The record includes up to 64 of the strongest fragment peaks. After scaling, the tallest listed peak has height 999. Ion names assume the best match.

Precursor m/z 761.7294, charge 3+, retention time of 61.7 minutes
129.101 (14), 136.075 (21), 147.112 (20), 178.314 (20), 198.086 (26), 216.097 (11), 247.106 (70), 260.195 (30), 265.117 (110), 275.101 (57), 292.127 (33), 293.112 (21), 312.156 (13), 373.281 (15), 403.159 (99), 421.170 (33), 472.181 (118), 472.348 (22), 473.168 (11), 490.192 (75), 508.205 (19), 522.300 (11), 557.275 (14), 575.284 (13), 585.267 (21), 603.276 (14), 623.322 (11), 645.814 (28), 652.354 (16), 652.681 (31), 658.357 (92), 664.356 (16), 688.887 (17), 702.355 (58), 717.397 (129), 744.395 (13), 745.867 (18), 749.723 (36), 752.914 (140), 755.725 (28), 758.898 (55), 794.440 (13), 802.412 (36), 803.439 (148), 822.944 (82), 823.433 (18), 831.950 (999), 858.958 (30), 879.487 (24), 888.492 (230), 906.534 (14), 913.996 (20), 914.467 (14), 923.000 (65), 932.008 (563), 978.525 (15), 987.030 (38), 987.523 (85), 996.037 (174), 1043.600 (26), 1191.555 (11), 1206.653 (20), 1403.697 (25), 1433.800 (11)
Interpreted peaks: 129.101 y1-H2O; 136.075 Y immonium; 147.112 y1; 198.086 QS-H2O internal; 216.097 QS internal; 260.195 y2; 265.117 a2; 275.101 b2-H2O; 292.127 YQ internal; 293.112 b2; 373.281 y3; 403.159 b3-H2O; 421.170 b3; 472.348 y4; 490.192 b4-H2O; 508.205 b4; 522.300 y8++; 603.276 b5-H2O; 664.356 y18+++; 688.887 y11++; 717.397 y12++; 744.395 y13-NH3++; 752.914 y13++; 755.725 p-H2O+++; 794.440 y14-H2O++; 803.439 y14++; 822.944 y15-H2O++; 823.433 y15-NH3++; 831.950 y15++; 879.487 y16-H2O++; 888.492 y16++; 906.534 y7; 923.000 y17-H2O++; 932.008 y17++; 987.030 y18-H2O++; 987.523 y18-NH3++; 996.037 y18++; 1043.600 y8; 1206.653 y9; 1433.800 y12
Match: EYQSLGTAGGLYHYRDVILK
Confidence: 0.99
PTMs: none
Observed mass: 2282.166 Da
Order not fixed by the main ion series: E1-Y2, G10-L11, Y14-D16

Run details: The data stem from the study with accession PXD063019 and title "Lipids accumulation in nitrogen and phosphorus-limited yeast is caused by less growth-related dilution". Organisms in this study: Yarrowia lipolytica and Rhodotorula toruloides. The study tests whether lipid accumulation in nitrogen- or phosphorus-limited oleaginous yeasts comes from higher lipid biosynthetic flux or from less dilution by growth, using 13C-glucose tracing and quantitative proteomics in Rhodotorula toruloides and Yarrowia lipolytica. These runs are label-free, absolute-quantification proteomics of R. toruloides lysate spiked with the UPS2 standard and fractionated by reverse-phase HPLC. Recorded for this sample: strain: IFO0880; material: cells; method: label-free data-dependent acquisition, Orbitrap Fusion Lumos. Cleavage enzyme: trypsin. Ions fragmented via HCD.